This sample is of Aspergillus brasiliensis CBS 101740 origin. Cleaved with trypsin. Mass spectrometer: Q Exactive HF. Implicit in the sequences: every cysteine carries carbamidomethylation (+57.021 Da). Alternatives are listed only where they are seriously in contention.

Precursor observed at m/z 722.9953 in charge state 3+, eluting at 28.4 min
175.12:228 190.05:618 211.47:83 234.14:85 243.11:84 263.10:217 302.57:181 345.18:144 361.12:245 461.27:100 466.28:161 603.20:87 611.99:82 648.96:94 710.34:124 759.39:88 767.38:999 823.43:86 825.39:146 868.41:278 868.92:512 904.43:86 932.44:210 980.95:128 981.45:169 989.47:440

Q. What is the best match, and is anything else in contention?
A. {"[+42.0106]-M[+15.9949]NGASDPEREQALEDYKR": "99%"}

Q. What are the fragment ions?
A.
175.12: y1
466.28: y3
710.34: y5
823.43: y6
767.38: y12 2+
868.41: y14 2+
932.44: y16 2+
989.47: y17 2+
190.05: b1
361.12: b3
980.95: y17-NH3 2+
243.11: int(NGA)
868.92: y14 2+ iso1
981.45: y17-NH3 2+ iso1

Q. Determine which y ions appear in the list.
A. y1, y3, y5, y6, y12, y14, y16 and y17.